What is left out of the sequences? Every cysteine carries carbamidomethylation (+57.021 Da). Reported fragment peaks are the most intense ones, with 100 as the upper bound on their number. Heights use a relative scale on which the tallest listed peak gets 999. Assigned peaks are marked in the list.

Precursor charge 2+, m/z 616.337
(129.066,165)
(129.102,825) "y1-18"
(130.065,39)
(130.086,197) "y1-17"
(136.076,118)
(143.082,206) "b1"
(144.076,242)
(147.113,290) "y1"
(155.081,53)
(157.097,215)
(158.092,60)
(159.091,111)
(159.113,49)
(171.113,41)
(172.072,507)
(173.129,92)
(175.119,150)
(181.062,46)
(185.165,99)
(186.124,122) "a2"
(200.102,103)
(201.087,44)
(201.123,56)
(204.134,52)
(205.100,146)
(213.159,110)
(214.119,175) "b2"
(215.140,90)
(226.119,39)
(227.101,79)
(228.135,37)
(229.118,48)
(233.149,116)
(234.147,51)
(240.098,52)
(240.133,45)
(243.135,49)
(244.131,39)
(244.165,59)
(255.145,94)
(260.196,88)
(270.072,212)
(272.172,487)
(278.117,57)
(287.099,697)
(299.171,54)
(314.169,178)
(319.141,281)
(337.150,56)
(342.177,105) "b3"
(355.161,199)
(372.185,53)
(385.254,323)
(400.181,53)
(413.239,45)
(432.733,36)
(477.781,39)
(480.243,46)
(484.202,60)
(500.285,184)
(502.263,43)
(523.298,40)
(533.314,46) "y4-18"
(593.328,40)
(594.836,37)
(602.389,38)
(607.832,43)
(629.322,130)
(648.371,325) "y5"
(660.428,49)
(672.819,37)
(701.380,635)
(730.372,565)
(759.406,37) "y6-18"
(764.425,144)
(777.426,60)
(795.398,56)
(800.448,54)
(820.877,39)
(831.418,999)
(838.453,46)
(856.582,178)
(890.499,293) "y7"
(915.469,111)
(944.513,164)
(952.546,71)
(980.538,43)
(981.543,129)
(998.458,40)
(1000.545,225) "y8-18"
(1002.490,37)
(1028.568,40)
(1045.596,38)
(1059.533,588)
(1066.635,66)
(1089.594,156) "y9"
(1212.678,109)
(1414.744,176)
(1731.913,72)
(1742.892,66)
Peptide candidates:
- [Carbamyl]-VAQLEPEFKK	85%
Chemical formula: C56H90N14O17
Calculated mass: 1230.6608 Da
Matched intensity: 21%
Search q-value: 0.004
Organism: Nematostella vectensis
Precursor neutral mass: 1230.659 Da
Residues the ladder does not order: L4-E5, P6-K9

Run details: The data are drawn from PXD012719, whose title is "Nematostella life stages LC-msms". Taxon: Nematostella vectensis. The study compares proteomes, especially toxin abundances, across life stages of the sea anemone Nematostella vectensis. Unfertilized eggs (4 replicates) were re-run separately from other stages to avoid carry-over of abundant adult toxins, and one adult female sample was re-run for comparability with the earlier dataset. Enzyme used for proteolysis: trypsin. Data were collected on Q Exactive. Where isotope peaks gave a fragment's charge, it was converted to its singly charged m/z.